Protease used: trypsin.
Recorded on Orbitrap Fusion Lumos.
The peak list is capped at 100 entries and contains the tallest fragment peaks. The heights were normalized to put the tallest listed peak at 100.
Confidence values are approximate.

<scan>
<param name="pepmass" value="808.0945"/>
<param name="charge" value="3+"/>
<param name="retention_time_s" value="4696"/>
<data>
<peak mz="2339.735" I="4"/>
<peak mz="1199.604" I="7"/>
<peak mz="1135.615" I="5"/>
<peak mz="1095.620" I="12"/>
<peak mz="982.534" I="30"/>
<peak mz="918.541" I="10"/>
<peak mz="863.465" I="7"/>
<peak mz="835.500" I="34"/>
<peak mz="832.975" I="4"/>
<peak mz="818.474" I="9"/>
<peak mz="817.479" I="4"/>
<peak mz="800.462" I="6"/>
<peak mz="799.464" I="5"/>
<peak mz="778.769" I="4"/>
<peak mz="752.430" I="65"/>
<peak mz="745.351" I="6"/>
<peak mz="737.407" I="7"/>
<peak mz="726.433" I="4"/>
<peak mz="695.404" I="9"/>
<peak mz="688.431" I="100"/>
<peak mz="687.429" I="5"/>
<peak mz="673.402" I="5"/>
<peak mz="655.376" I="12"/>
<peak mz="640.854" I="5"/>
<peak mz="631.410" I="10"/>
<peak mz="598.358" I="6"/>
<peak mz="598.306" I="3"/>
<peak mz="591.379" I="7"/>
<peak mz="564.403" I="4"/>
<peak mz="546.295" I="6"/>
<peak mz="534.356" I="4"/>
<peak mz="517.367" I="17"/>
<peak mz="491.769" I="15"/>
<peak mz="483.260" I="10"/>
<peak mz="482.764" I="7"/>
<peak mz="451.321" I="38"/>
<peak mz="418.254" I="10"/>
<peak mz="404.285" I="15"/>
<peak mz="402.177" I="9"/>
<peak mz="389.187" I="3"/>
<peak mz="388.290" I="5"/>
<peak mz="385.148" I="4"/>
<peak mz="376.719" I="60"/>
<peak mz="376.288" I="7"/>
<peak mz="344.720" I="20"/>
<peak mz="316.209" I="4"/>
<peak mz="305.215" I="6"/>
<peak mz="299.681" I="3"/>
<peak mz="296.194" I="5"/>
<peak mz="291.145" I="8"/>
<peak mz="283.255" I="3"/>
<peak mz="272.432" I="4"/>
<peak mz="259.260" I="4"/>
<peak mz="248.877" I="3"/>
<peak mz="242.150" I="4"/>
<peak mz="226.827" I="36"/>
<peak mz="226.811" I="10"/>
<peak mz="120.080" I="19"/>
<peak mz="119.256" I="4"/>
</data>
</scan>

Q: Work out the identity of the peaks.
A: 120.080 -> Imm-F, 242.150 -> int(IQ), 299.681 -> y2(2+), 305.215 -> intact tag, 344.720 -> y4-64(2+), 376.288 -> a1, 376.719 -> y4(2+), 389.187 -> int(M[Oxidation]IQ), 404.285 -> b1, 451.321 -> y1, 517.367 -> b2, 534.356 -> y2-64, 591.379 -> y3-64, 598.358 -> y2, 631.410 -> b3, 655.376 -> y3, 688.431 -> b4, 752.430 -> y4, 817.479 -> y5-64, 818.474 -> b5-17, 835.500 -> b5, 863.465 -> y5-18, 918.541 -> b6-64, 982.534 -> b6, 1095.620 -> b7, 1135.615 -> y9-64, 1199.604 -> y9

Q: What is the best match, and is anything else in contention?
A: [TMTpro]-VINGFM[Oxidation]IQGGGFEPGM[Oxidation]K[TMTpro]
Confidence: 99%

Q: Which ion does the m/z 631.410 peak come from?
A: m/z 631.410 is b3: the first 3 residues (VIN), charge 1+.

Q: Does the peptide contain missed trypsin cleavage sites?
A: No site was missed.

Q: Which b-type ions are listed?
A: b1, b2, b3, b4, b5, b6 and b7.